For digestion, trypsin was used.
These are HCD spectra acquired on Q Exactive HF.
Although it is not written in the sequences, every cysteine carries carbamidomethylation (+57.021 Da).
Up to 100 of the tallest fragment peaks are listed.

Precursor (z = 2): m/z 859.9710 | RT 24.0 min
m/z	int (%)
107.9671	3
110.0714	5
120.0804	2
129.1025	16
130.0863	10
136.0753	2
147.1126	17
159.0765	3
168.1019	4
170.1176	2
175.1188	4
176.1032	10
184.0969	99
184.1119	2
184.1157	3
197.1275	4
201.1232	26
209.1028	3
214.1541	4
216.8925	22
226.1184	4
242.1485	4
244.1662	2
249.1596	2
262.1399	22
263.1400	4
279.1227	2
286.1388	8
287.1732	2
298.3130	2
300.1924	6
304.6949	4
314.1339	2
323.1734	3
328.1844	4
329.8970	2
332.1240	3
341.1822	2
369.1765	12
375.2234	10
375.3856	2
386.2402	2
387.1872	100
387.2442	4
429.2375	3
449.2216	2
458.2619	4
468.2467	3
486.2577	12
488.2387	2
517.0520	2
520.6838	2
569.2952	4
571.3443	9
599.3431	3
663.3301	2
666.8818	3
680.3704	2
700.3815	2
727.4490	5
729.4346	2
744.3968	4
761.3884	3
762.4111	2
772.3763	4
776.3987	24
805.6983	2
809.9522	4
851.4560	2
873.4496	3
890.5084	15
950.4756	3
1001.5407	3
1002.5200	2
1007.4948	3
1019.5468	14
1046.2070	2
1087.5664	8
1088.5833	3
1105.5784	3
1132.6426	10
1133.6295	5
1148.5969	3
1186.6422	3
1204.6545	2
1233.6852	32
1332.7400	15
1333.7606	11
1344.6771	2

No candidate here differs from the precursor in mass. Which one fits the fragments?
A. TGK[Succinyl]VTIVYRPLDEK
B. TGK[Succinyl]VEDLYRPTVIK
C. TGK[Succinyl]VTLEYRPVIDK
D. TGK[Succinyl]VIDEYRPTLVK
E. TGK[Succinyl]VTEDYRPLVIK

Selected: C, TGK[Succinyl]VTLEYRPVIDK.

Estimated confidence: 0.99
Assignments:
y_1 147.1126
y_2 262.1399
y_3 375.2234
y_5 571.3443
y_6 727.4490
y_7 890.5084
y_8 1019.5468
y_9 1132.6426
y_10 1233.6852
y_11 1332.7400
y_11(2+) 666.8818
b_2 159.0765
b_3 387.1872
b_4 486.2577
b_6 700.3815
b_9 1148.5969
y_1-H2O 129.1025
y_1-NH3 130.0863
y_8-H2O 1001.5407
y_8-NH3 1002.5200
b_3-H2O 369.1765
b_4-H2O 468.2467
b_5-H2O 569.2952
b_8-NH3(2+) 488.2387
a_4 458.2619
precursor-NH3(2+) 851.4560
internal PV 197.1275
internal VT 201.1232
internal GK[Succinyl] 286.1388
internal K[Succinyl]V-CO 300.1924
internal K[Succinyl]V 328.1844
internal K[Succinyl]VT 429.2375
imm(Y) 136.0753